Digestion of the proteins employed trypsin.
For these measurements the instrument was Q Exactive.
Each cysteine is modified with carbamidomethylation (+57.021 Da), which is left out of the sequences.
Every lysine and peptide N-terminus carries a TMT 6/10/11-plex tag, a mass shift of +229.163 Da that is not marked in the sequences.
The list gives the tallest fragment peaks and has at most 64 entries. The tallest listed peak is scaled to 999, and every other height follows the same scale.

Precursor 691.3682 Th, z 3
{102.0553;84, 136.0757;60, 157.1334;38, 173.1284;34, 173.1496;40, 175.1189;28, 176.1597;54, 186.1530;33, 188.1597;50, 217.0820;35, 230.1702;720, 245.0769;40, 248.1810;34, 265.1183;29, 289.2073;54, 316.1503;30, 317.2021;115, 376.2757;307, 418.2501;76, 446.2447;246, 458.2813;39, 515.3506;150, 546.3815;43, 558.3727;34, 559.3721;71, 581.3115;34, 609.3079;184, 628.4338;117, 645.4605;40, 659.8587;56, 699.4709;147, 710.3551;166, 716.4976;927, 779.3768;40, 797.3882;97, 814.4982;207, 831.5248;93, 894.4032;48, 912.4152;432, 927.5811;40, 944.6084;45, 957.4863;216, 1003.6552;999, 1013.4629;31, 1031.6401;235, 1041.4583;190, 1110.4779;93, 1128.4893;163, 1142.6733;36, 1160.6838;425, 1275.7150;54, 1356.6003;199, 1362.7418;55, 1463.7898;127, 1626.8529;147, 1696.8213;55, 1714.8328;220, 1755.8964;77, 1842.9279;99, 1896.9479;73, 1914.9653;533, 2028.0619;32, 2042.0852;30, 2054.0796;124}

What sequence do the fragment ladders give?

Precursor m/z 691.3682, charge 3+, neutral mass 2071.083 Da.

y series from the C-terminal end, starting value H2O + H+ (19.018):
y1 376.2757: +357.2579 = K(+229.16)
y3 645.4605: +269.1848 = possibly L/I + R (order not shown)
y4 716.4976: +71.0371 = A
y5 831.5248: +115.0272 = D
y6 944.6084: +113.0836 = L/I
y7 1031.6401: +87.0317 = S
y8 1160.6838: +129.0437 = E
y9 1275.7150: +115.0312 = D
y10 1362.7418: +87.0268 = S
y11 1463.7898: +101.0480 = T
y12 1626.8529: +163.0631 = Y
y13 1755.8964: +129.0435 = E
Beyond the last y ion, up to the whole peptide (MH+): 316.19 = S with the terminal +229.16

We read the b series from the N-terminus, starting from a proton (1.007):
b1 317.2021: +316.1948 = S with the terminal +229.16
b2 446.2447: +129.0426 = E
b3 609.3079: +163.0632 = Y
b4 710.3551: +101.0472 = T
b5 797.3882: +87.0331 = S
b6 912.4152: +115.0270 = D
b7 1041.4583: +129.0431 = E
b8 1128.4893: +87.0310 = S
b10 1356.6003: +228.1110 = possibly D + L/I, or E + V, or M + P (order not shown)
b 1696.8213: +340.2210 = an open gap
Going from the last b ion to the whole peptide (MH+ minus water): 357.26 = K(+229.16)

Sequence with mass gaps: SEYTSDESLDA<gap 269.1848>K. Any L could be I.

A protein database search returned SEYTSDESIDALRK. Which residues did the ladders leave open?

The gap of 269.1848 is LR, calculated 269.185.
Whole peptide: calculated 2071.084 Da, measured 2071.083.

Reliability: 0.99
Peaks accounted for: 716.4976 is y4, 230.1702 is cleaved tag, 912.4152 is b6, 1160.6838 is y8, 376.2757 is y1, 446.2447 is b2, 1031.6401 is y7, 814.4982 is y5-17, 1356.6003 is b10, 1041.4583 is b7, 609.3079 is b3, 710.3551 is b4, 1128.4893 is b8, 515.3506 is y2-17, 699.4709 is y4-17, 1626.8529 is y12, 1463.7898 is y11, 628.4338 is y3-17, 317.2021 is b1, 797.3882 is b5, 1110.4779 is b8-18, 831.5248 is y5, 102.0553 is E immonium, 1755.8964 is y13, 418.2501 is a2, 136.0757 is Y immonium, 1362.7418 is y10, 1696.8213 is b13, 289.2073 is a1, 1275.7150 is y9, 894.4032 is b6-18, 944.6084 is y6, 927.5811 is y6-17, 245.0769 is internal DE, 779.3768 is b5-18, 645.4605 is y3, 1142.6733 is y8-18, 217.0820 is internal ES, 581.3115 is a3, 1013.4629 is a7, 316.1503 is internal SID, 265.1183 is internal YT